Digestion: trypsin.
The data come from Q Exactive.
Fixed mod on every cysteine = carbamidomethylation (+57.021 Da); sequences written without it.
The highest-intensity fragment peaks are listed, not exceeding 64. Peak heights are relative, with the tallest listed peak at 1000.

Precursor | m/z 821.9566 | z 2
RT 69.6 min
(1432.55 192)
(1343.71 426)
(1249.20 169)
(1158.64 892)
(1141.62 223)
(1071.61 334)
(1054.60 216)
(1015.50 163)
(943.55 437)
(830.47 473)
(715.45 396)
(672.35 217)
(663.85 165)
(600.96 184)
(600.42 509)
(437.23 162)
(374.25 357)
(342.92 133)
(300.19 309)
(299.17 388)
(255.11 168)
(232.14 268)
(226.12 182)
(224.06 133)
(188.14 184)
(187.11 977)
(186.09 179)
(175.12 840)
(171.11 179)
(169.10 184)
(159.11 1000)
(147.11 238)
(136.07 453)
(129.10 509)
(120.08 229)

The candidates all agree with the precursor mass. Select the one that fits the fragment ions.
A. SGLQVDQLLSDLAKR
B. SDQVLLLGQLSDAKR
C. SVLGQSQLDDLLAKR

C. The matched b and y ions number 3 for A, 2 for B and 11 for C.

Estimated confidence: 99%
What each peak is: a_2 159.11 | b_2-H2O 169.10 | int LG 171.11 | y_1 175.12 | int GQ 186.09 | b_2 187.11 | int LGQ 299.17 | b_3 300.19 | y_3 374.25 | y_5 600.42 | y_12-NH3++ 663.85 | y_6 715.45 | y_7 830.47 | y_8 943.55 | y_9 1071.61 | y_10-NH3 1141.62 | y_10 1158.64 | y_12 1343.71